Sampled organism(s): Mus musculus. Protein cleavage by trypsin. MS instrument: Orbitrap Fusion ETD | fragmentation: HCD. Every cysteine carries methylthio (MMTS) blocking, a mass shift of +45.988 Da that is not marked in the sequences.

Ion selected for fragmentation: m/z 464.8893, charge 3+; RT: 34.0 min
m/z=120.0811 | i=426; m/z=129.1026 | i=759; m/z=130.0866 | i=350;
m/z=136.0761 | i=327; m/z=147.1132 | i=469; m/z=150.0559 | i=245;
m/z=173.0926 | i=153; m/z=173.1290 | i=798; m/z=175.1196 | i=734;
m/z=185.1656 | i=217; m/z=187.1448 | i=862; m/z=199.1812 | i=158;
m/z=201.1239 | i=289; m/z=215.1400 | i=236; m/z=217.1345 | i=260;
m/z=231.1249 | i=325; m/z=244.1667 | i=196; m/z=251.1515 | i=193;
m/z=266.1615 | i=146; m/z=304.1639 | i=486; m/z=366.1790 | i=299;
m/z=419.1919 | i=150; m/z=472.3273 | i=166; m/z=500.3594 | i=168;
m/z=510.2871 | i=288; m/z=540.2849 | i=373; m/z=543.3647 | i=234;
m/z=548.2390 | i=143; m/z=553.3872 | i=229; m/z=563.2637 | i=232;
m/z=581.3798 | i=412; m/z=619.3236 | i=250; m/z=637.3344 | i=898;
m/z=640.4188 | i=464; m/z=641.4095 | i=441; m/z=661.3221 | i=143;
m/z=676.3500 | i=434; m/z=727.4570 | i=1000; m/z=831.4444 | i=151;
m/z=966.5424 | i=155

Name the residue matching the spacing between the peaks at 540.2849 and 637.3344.
gap=97.0495; residue=proline (P); residue mass=97.0528

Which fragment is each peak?
- 175.1196: y1 +R
- 540.2849: y4 +TTY
- 637.3344: y5 +P
- 266.1615: b2 +KH
- 510.2871: b4 +PF
- 619.3236: y5-H2O
- 120.0811: F immonium
- 136.0761: Y immonium

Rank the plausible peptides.
KHPFPCPTTYR 99%

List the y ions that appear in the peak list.
y1, y4 and y5.

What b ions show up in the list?
b2 and b4.

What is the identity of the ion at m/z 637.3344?
That peak, m/z 637.3344, is y5: the last 5 residues (PTTYR), charge 1+.